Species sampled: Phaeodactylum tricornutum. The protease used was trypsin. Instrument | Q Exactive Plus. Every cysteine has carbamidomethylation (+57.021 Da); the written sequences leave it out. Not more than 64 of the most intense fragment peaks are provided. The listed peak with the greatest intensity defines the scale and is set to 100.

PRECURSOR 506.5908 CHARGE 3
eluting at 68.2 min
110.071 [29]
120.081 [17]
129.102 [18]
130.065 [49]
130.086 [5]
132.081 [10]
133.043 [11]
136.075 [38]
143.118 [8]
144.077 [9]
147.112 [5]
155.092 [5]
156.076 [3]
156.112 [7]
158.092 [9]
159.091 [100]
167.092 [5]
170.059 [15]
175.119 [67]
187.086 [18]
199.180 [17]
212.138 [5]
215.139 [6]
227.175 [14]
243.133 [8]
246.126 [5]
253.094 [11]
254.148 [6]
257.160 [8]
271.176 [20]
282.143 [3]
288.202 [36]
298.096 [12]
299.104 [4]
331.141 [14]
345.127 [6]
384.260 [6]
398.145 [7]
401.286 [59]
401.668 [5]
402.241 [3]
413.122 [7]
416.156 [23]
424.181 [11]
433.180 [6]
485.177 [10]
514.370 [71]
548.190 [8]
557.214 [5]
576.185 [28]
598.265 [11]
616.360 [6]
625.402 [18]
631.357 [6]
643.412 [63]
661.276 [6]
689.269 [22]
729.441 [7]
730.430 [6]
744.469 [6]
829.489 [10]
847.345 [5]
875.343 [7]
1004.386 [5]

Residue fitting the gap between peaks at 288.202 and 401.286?
The observed gap, 113.084, agrees with the residue mass of leucine or isoleucine (L/I), 113.084.

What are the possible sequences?
YDHCLWELLLR - 99%

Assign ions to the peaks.
y(1) = 175.119, y(2) = 288.202, y(3) = 401.286, y(4) = 514.370, y(5) = 643.412, y(6) = 829.489, b(3) = 416.156, b(4) = 576.185, b(5) = 689.269, b(6) = 875.343, b(7) = 1004.386, y(1)-NH3 = 158.092, y(2)-NH3 = 271.176, y(3)-NH3 = 384.260, y(5)-H2O = 625.402, b(3)-H2O = 398.145, a(4) = 548.190, a(5) = 661.276, LL-CO internal = 199.180, EL-CO internal = 215.139, LL internal = 227.175, EL internal = 243.133, DH internal = 253.094, HC internal = 298.096, DHC internal = 413.122, immonium H = 110.071, immonium C(cam) = 133.043, immonium Y = 136.075, immonium W = 159.091